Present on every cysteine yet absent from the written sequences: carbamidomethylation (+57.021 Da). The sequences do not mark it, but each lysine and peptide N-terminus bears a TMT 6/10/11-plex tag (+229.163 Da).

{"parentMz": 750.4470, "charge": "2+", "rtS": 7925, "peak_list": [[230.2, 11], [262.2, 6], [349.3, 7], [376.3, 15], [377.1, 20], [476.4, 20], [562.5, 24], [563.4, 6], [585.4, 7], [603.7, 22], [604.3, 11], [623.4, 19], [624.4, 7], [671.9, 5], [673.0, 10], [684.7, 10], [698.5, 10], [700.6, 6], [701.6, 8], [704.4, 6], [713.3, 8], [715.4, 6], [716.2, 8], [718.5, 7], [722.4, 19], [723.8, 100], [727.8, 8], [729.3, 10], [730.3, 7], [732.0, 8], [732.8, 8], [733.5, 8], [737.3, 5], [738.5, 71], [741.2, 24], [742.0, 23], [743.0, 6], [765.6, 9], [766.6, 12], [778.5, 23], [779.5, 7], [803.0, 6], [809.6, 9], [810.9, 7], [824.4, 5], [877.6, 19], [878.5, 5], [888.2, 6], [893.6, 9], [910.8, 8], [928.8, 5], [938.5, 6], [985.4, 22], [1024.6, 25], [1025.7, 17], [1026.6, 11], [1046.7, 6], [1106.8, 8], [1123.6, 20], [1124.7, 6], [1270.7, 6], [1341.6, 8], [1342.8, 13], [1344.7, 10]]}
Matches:
#1 FVFVSESVK (prob. 99%)
Modifications: only the fixed ones; Theoretical neutral mass: 1498.8801 Da; Mass error: -0.4 ppm; Share of listed intensity explained: 33%; Order taken from the database: S7-V8
Fragment annotation:
a1	349.3
y1	376.3
b1	377.1
b2	476.4
y3 or y8 2+	562.5
b3	623.4
b3 13C	624.4
b4-H2O	704.4
b4	722.4
y5	778.5
y5 13C	779.5
b5	809.6
y6	877.6
y6 13C	878.5
b6	938.5
y7	1024.6
y7 13C	1025.7
y8	1123.6
b8	1124.7

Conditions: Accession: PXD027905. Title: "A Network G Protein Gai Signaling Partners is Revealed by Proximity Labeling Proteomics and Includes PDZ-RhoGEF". Sample origin: Homo sapiens. The digestion used trypsin. The mass spectrometer used was Orbitrap Fusion, with CID as the fragmentation method. Fragments were measured at unit resolution, so match them within 0.5 m/z.